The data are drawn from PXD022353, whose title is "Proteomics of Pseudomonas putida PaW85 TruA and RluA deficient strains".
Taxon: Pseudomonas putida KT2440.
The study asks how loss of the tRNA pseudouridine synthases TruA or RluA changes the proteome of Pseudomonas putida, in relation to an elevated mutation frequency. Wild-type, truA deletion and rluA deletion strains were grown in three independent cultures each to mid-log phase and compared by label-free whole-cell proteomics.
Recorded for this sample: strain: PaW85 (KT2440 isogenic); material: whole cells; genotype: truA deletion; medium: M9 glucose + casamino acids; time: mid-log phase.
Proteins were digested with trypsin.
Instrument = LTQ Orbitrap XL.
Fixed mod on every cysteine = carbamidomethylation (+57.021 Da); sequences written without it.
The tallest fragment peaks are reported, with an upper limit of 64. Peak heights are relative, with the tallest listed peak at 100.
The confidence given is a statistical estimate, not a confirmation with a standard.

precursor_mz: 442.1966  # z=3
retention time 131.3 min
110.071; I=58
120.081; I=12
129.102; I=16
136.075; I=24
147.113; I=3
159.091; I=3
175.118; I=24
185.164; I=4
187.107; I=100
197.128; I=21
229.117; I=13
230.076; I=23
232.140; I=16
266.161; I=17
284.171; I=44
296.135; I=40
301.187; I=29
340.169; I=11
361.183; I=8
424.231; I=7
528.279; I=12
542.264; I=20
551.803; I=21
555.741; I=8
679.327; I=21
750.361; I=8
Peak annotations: y1 = 175.118, y2 = 232.140, y4 = 542.264, y5 = 679.327, y5^2 = 340.169, y6 = 750.361, y9^2 = 555.741, a2 = 187.107, internal DN = 230.076, imm. H = 110.071, imm. F = 120.081, imm. Y = 136.075
Matches:
#1 DVDNMAHYFGR 99%
Elemental formula: C57H81N17O18S | Calculated monoisotopic mass: 1323.5666 Da | Mass error: +1.0 ppm | Intensity explained: 58% | Backbone bonds with an ion: 6 of 10 | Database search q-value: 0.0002 | Protein's organism: Pseudomonas putida | Order taken from the database: D1-V2, D3-M5, Y8-F9